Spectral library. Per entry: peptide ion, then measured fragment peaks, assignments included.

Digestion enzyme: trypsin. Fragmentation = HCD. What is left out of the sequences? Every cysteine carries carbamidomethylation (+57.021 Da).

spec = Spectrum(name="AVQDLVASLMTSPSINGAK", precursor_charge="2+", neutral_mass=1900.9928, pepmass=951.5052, mz=[143.118,147.113,171.113,217.134,226.119,227.067,229.119,244.093,275.172,299.172,300.154,328.187,343.162,353.219,357.177,372.188,373.183,389.216,390.212,399.224,412.221,414.199,428.209,439.223,440.215,444.261,456.247,468.252,482.260,498.293,499.291,502.300,509.273,510.255,522.257,527.283,581.326,596.303,598.326,626.352,668.374,669.367,686.384,697.395,709.390,773.415,874.464,877.435,879.495,987.507,1005.503,1048.527,1118.590,1120.576,1205.620,1258.657,1259.644,1276.659,1313.661,1375.727,1428.679,1429.677,1528.748,1604.832], rel_int=[0.093,0.077,0.143,0.064,0.104,0.069,0.079,0.437,0.070,0.118,0.101,0.110,0.175,0.062,0.241,0.090,0.063,0.323,0.066,0.212,0.074,0.463,0.125,0.077,0.098,0.065,0.146,0.100,0.093,0.072,0.219,0.085,0.083,0.136,0.065,0.477,0.069,0.106,0.074,0.225,0.061,0.128,1.000,0.129,0.109,0.501,0.546,0.087,0.082,0.065,0.702,0.065,0.326,0.074,0.609,0.085,0.071,0.930,0.070,0.389,0.079,0.087,0.065,0.079], label=["a2","y1","b2","","","","int(DL)","int(QD)","y3","b3","","int(DLV)","int(VQD)","","int(QDL)","y4-NH3","","y4","","int(DLVA)","int(PSIN)","b4","","","","","int(VQDL)","","","","a5","y5","b5-H2O","b5-NH3","","b5","","","","b6","y7-H2O","","y7","b7","","y8","y9","","b9-H2O","","y10","","y11","","y12","y13-H2O","","y13","","y14","","","",""])
Reliability: 99%

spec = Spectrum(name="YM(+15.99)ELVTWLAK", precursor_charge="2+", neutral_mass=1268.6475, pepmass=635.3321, mz=[147.113,157.133,159.092,173.128,175.119,185.165,201.123,213.160,215.139,218.150,219.113,219.149,221.128,230.081,230.104,243.095,243.134,247.107,247.144,249.123,259.074,260.140,277.085,288.134,294.080,296.197,311.106,324.117,331.235,346.213,376.151,390.167,396.190,401.219,432.247,436.186,440.147,443.250,489.237,500.291,517.316,521.800,524.311,551.213,553.234,586.296,603.333,611.321,618.362,629.329,664.301,717.432,727.435,811.362,828.489,830.511,927.551,941.547,958.432,959.560,1026.630,1043.602,1059.466,1060.484], rel_int=[0.156,0.024,0.111,0.043,0.038,0.180,0.076,0.122,0.036,0.242,0.129,0.209,0.093,1.000,0.031,0.025,0.035,0.216,0.144,0.040,0.023,0.023,0.081,0.100,0.069,0.082,0.234,0.078,0.143,0.035,0.084,0.074,0.024,0.089,0.033,0.041,0.161,0.029,0.035,0.032,0.129,0.040,0.032,0.084,0.063,0.033,0.116,0.101,0.262,0.032,0.113,0.314,0.177,0.216,0.139,0.198,0.117,0.081,0.037,0.416,0.124,0.026,0.145,0.041], label=["y1","","imm(W)","","","","y2-NH3","","","y2","","","","","","","","b2-CH4SO","","","","","","","","","b2","","y3","","b3-CH4SO","int(M(+15.99)EL)","","int(TWL)","","","b3","int(ELVT)","b4-CH4SO","y4-NH3","y4","","","","b4","","p-CH4SO^2+","","y5","","","y6","","","","y7","","y8-H2O","","y8","","","",""])
Reliability: 98%

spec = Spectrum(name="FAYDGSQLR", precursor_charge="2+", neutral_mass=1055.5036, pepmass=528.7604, mz=[141.102,147.112,159.091,175.119,183.112,185.056,187.143,191.118,193.097,200.139,207.112,211.107,212.140,213.051,219.112,223.155,228.135,230.077,230.149,233.093,235.108,251.101,251.150,263.101,275.171,279.096,292.167,294.146,298.138,310.176,326.172,357.180,376.220,397.352,423.257,440.289,456.887,472.179,473.284,474.297,496.296,502.228,503.297,504.285,539.284,552.305,560.315,577.275,586.368,606.923,615.311,634.330,657.336,675.342,725.361,731.365,747.425,795.367,821.388,829.456,838.404,894.516,909.444,961.942], rel_int=[0.030,0.125,0.034,0.185,0.067,0.045,0.028,0.660,0.117,0.129,0.038,0.165,0.027,0.028,0.329,0.036,0.029,0.060,0.043,0.029,0.182,0.041,0.031,0.037,0.039,0.041,0.059,0.034,0.039,0.123,0.029,0.033,0.061,0.029,0.038,0.062,0.027,0.032,0.049,0.031,0.049,0.038,0.048,0.218,0.177,0.047,1.000,0.036,0.103,0.032,0.044,0.050,0.045,0.792,0.059,0.055,0.033,0.047,0.047,0.159,0.946,0.035,0.361,0.034], label=["","","","y1","","","","a2","","","int(AY-CO)","","","","b2","","","","","","int(AY)","int(YD-CO)","","","","int(YD)","","","","","","","","","","","","","","","","","y4","","","","y5","","","","","","y6-H2O","y6","","","","","","","y7","","y8",""])
Reliability: 99%